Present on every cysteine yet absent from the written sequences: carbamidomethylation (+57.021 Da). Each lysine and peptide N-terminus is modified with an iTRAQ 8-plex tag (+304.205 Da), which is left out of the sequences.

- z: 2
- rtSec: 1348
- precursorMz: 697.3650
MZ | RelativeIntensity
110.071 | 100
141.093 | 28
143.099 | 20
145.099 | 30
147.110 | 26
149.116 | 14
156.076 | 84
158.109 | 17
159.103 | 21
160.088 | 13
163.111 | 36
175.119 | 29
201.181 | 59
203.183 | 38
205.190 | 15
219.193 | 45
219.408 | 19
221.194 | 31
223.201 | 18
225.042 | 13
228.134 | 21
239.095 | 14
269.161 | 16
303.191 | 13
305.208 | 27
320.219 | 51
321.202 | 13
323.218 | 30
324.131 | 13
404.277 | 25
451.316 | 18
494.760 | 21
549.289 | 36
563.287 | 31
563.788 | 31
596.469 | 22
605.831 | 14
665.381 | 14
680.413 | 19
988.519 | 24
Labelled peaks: 156.076 -> y1 +H | 269.161 -> y2 +I | 404.277 -> b1 +V | 665.381 -> b3 +FN | 988.519 -> b6 +HGE | 494.760 -> b6²⁺ | 563.287 -> b7²⁺ +H | 324.131 -> internal HGE | 110.071 -> immonium H | 563.788 -> b7²⁺ M+1
Sequence: VFNHGEHIH [99%]
Formula: C56[13C]7H92N19[15N]O16
Monoisotopic mass: 1392.7205 Da
Backbone bonds with an ion: 5 of 8
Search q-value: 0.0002
Measured neutral mass: 1392.715 Da

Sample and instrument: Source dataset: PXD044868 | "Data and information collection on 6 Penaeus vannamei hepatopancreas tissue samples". The sample is from Penaeus vannamei. Sample details: material: hepatopancreas; treatment: white spot syndrome virus infection; time: 12 h post infection. The peptides result from digestion with trypsin. Measured on Q Exactive HF.